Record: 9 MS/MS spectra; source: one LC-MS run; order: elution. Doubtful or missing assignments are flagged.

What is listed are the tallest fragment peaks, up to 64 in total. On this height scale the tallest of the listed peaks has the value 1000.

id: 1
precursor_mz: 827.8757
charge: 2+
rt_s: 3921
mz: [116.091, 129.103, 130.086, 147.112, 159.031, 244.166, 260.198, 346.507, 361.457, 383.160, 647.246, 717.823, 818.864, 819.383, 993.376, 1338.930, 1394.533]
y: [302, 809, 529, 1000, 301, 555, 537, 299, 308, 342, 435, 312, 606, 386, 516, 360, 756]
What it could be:
1. DRANYEEDENGTIK isolated at M+1 (probable, 90%)
Elemental formula: C67H104N20O29 | Matched intensity: 52% | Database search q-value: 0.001 | Organism: Mus musculus
Peak labels:
- y1, 147.112
- y2, 260.198
- b8, 993.376
- b11^2, 647.246
- b12, 1394.533
- y1-NH3, 130.086
- prec-NH3^2, 818.864

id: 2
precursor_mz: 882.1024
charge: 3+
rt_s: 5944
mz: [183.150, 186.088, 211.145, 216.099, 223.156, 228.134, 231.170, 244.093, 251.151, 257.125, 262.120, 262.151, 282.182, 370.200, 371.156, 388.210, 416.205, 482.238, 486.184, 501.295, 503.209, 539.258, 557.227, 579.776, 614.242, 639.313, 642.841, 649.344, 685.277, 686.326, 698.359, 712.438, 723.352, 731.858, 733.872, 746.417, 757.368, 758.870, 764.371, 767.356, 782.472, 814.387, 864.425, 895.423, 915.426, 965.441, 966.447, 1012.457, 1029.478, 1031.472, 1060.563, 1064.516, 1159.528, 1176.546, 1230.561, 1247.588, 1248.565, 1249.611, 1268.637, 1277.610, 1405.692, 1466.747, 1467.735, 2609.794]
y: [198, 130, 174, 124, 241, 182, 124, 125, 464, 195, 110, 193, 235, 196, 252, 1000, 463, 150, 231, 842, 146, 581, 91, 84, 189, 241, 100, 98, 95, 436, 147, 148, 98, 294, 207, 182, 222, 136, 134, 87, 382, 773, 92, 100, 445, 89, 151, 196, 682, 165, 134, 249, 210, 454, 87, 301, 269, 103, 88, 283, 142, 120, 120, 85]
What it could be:
1. LHHIPIAPSADDQAFNTGAFGGYSR isolated at M+2 (secure, 99%)
Elemental formula: C118H172N34O36 | Matched intensity: 68% | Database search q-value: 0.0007 | Organism: Mus musculus
Peak labels:
- y2, 262.151
- y4, 482.238
- y5, 539.258
- y6, 686.326
- y7, 757.368
- y8, 814.387
- y9, 915.426
- y10, 1029.478
- y11, 1176.546
- y12, 1247.588
- y19^2, 966.447
- b2, 251.151
- b3, 388.210
- b4, 501.295
- b7, 782.472
- b13^2, 698.359
- b14, 1466.747
- b14^2, 733.872
- b16^2, 864.425
- y10-NH3, 1012.457
- y11-NH3, 1159.528
- y11-H2O^2, 579.776
- y12-NH3, 1230.561
- b3-H2O, 370.200
- a2, 223.156
- int IP-CO, 183.150
- int IP, 211.145
- int NT, 216.099
- int DQ, 244.093
- int FN, 262.120
- int PIA, 282.182
- int PSAD, 371.156
- int PSADD, 486.184
- int PSADDQ, 614.242

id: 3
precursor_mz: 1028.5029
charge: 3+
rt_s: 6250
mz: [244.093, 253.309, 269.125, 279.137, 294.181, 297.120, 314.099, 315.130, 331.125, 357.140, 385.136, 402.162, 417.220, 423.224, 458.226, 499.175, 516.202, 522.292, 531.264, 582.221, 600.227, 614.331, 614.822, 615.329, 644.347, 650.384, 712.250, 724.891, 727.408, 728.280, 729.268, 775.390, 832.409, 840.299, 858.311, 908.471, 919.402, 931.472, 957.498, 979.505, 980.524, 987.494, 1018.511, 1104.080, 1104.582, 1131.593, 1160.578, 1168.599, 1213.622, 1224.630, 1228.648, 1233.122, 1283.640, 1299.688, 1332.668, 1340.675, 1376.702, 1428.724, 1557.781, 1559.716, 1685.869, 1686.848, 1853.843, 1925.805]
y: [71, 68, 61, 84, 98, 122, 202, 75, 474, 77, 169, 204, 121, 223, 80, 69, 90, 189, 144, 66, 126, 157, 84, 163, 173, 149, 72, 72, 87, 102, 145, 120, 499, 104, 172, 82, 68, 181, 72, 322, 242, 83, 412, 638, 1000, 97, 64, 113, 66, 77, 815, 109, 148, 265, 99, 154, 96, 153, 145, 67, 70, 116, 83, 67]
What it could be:
1. SNEANTEEPPVEVKEEAPISVGMLNGGQR isolated at M+2 (secure, 99%)
Elemental formula: C128H209N37O49S | Matched intensity: 79% | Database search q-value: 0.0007 | Organism: Mus musculus
Peak labels:
- y4, 417.220
- y5, 531.264
- y6, 644.347
- y7, 775.390
- y8, 832.409
- y9, 931.472
- y10, 1018.511
- y11, 1131.593
- y12, 1228.648
- y12^2, 614.822
- y13, 1299.688
- y14, 1428.724
- y15, 1557.781
- y16, 1685.869
- y18^2, 957.498
- y21^2, 1104.080
- y22^2, 1168.599
- y23^2, 1233.122
- y24^2, 1283.640
- y25^2, 1340.675
- b3, 331.125
- b4, 402.162
- b5, 516.202
- b17, 1853.843
- b3-NH3, 314.099
- b4-NH3, 385.136
- b5-NH3, 499.175
- b6-NH3, 600.227
- b7-H2O, 728.280
- b7-NH3, 729.268
- b8-NH3, 858.311
- int NE, 244.093
- int PPV, 294.181
- int NEA-H2O, 297.120
- int NEA, 315.130
- int EPPV, 423.224
- int KEEA, 458.226
- int PPVEV, 522.292
- int PPVEVK, 650.384
- y12^2 M+1, 615.329
- y21^2 M+1, 1104.582

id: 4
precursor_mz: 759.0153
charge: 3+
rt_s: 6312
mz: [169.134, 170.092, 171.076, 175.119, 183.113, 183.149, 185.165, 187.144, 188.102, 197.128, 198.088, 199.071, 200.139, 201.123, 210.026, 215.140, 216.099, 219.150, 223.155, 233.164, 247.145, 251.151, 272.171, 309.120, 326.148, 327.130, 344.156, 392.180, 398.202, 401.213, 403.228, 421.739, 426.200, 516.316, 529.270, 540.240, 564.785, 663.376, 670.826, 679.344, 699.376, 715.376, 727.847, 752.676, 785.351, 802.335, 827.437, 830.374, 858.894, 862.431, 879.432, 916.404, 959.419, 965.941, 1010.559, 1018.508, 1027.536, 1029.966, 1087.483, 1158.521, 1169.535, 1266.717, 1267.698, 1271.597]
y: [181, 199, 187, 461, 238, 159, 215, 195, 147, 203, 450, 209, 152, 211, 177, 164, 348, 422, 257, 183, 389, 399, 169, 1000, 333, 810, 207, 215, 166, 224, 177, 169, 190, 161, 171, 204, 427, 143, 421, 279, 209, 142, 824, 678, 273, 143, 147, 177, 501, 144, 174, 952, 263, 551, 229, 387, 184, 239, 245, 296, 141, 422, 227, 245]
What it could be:
1. QSQVDFDNPDYERFPNFR isolated at M+1 (secure, 99%)
Elemental formula: C101H140N28O33 | Matched intensity: 43% | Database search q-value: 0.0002 | Organism: Mus musculus
Peak labels:
- y1, 175.119
- y8^2, 564.785
- y10^2, 670.826
- y11^2, 727.847
- y13^2, 858.894
- y14^2, 916.404
- y15^2, 965.941
- y16^2, 1029.966
- b2, 216.099
- b3, 344.156
- b2-H2O, 198.088
- b2-NH3, 199.071
- b3-H2O, 326.148
- b3-NH3, 327.130
- b4-NH3, 426.200
- b5-H2O, 540.240
- b7-H2O, 802.335
- a2, 188.102
- prec-H2O^3, 752.676

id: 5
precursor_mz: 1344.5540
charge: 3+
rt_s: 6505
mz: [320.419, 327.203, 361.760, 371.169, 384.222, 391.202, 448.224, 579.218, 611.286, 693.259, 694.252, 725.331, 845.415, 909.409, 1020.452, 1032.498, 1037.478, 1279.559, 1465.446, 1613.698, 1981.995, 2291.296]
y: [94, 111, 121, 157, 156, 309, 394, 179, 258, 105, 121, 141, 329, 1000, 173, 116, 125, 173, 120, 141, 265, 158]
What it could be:
1. GFGDGYNGYGGGPGGNYGSGSYNDFGNYNQQPSNYGPM[+15.9949]K isolated at M+1 (uncertain, 50%)
Peak labels:
- y3, 391.202
- y4, 448.224
- y5, 611.286
- y6, 725.331
- y8, 909.409
- y9, 1037.478
- y11, 1279.559
- y14, 1613.698
- y3-CH4SO, 327.203
- y4-CH4SO, 384.222
- y8-CH4SO, 845.415
- y9-NH3, 1020.452
- b6-H2O, 579.218
- b7-H2O, 693.259
- b7-NH3, 694.252
- int NQQ, 371.169

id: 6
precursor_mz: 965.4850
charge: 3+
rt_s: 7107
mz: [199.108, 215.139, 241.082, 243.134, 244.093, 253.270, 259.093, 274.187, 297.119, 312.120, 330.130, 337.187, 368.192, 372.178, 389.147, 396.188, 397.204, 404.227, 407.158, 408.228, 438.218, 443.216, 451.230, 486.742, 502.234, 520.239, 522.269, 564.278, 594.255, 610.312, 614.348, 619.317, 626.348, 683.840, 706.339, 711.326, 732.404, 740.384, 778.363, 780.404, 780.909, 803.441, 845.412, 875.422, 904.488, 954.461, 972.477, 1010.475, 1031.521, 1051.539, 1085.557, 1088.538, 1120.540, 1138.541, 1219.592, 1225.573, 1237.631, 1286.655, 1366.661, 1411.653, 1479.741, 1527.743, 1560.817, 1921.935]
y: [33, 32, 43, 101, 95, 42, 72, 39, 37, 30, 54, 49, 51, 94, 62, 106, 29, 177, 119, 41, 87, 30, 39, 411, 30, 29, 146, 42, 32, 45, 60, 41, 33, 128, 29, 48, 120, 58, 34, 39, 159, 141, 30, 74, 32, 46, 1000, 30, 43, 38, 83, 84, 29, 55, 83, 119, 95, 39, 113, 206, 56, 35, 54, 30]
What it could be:
1. APPAANPLATM[+15.9949]SVELEEALPPTSADGTAR isolated at M+1 (secure, 98%)
Elemental formula: C123H201N33O45S | Matched intensity: 69% | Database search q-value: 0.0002 | Organism: Mus musculus
Peak labels:
- y4, 404.227
- y8, 778.363
- y9, 875.422
- y9^2, 438.218
- y10, 972.477
- y10^2, 486.742
- y11, 1085.557
- y15, 1527.743
- b4, 337.187
- b5, 408.228
- b6, 522.269
- b7, 619.317
- b8, 732.404
- b9, 803.441
- b10, 904.488
- b11, 1051.539
- b12, 1138.541
- b13, 1237.631
- b14, 1366.661
- b15, 1479.741
- b19, 1921.935
- y5-NH3, 502.234
- y10-H2O, 954.461
- b12-H2O, 1120.540
- b13-H2O, 1219.592
- int PT, 199.108
- int EL-CO, 215.139
- int EE-H2O, 241.082
- int EL, 243.134
- int ADG, 244.093
- int EE, 259.093
- int EEA-H2O, 312.120
- int EEA, 330.130
- int ELE, 372.178
- int ATM[+15.9949]S, 407.158
- int LEEA, 443.216
- int PPAAN, 451.230

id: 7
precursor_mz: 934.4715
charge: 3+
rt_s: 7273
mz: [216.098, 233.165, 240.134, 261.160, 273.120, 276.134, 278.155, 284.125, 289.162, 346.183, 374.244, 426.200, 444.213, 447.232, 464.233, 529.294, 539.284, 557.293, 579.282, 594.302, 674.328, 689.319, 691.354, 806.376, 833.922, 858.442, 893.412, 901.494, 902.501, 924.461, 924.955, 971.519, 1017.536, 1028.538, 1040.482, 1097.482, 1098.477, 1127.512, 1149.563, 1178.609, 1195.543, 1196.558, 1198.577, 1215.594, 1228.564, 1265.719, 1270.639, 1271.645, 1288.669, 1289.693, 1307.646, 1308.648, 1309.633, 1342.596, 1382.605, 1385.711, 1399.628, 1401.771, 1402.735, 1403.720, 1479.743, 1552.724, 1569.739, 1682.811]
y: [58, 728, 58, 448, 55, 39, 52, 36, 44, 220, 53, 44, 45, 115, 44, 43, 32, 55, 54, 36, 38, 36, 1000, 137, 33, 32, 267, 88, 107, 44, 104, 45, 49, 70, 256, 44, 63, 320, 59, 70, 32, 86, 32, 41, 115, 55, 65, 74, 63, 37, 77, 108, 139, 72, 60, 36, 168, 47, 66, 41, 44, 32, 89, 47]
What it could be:
1. FIIDNTKGQTLGLGNTSFSDPFTGGGR isolated at M+1 (secure, 99%)
Elemental formula: C123H190N34O41 | Matched intensity: 68% | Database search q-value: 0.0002 | Organism: Mus musculus
Peak labels:
- y3, 289.162
- y4, 346.183
- y5, 447.232
- y6, 594.302
- y7, 691.354
- y8, 806.376
- y9, 893.412
- y10, 1040.482
- y11, 1127.512
- y12, 1228.564
- y13, 1342.596
- y14, 1399.628
- y16, 1569.739
- y17, 1682.811
- y25^2, 1270.639
- b2, 261.160
- b3, 374.244
- b9, 1017.536
- b13, 1401.771
- y7-NH3, 674.328
- y14-NH3, 1382.605
- y16-NH3, 1552.724
- a2, 233.165
- int NT, 216.098
- int GNT, 273.120
- int IDNT, 444.213

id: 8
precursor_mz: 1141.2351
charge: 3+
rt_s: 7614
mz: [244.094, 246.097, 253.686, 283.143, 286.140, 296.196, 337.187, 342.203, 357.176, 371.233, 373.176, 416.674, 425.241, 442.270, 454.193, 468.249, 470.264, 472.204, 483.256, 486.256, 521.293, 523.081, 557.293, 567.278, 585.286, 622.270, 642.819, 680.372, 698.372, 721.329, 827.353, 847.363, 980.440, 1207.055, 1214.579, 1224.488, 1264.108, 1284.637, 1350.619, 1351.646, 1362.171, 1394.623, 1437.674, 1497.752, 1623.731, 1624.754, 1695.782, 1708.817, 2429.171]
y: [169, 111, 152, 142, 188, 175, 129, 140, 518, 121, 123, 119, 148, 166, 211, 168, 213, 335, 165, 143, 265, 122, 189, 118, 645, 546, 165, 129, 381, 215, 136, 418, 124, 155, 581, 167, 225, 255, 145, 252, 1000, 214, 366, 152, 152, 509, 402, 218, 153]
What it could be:
1. DAGLDLLPVVPPANGVEGVRVDQDDDQDSSSLK isolated at M+1 (probable, 90%)
Elemental formula: C144H234N40O56 | Matched intensity: 45% | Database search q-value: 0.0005 | Organism: Mus musculus
Peak labels:
- y5, 521.293
- y23^2, 1214.579
- y24^2, 1264.108
- y26^2, 1362.171
- b3, 244.094
- b4, 357.176
- b5, 472.204
- b6, 585.286
- b7, 698.372
- b5-H2O, 454.193
- b6-H2O, 567.278
- b7-H2O, 680.372
- a6, 557.293
- int PAN, 283.143
- int GLD, 286.140
- int PVV, 296.196
- int LDL, 342.203

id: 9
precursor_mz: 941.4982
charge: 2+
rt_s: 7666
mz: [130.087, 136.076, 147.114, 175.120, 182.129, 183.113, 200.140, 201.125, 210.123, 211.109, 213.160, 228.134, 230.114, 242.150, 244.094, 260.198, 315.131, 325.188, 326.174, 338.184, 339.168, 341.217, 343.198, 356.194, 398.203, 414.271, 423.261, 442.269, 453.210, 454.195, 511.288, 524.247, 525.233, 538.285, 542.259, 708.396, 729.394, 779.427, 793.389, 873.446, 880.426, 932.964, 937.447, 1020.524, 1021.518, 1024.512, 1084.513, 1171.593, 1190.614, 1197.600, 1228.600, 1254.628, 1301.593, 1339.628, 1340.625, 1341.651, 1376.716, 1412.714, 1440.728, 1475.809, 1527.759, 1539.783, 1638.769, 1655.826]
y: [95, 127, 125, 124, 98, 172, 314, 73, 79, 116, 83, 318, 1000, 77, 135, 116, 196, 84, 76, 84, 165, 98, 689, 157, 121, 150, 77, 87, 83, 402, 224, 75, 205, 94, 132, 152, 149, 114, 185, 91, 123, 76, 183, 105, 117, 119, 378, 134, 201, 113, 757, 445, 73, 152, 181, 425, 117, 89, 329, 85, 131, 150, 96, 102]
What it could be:
1. TQLVSVGIFGSPW[+31.9898]M[+15.9949]ALK (probable, 85%)
Elemental formula: C86H136N20O25S | Matched intensity: 45% | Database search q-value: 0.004 | Organism: Mus musculus
Peak labels:
- y1, 147.114
- y2, 260.198
- y6, 793.389
- y7, 880.426
- y8, 937.447
- y9, 1084.513
- y10, 1197.600
- y11, 1254.628
- y13, 1440.728
- y14, 1539.783
- b2, 230.114
- b3, 343.198
- b4, 442.269
- y1-NH3, 130.087
- y6-CH4SO, 729.394
- y8-CH4SO, 873.446
- y9-CH4SO, 1020.524
- y13-CH4SO, 1376.716
- b3-H2O, 325.188
- b3-NH3, 326.174
- b5-H2O, 511.288
- a4, 414.271
- int QLV, 341.217
- y9-CH4SO M+1, 1021.518

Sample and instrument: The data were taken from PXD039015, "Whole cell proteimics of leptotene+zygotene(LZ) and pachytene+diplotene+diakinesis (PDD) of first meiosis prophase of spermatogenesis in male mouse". The sample was taken from Mus musculus. Enzyme: trypsin. Fragmentation was carried out by HCD, with Q Exactive Plus as the instrument.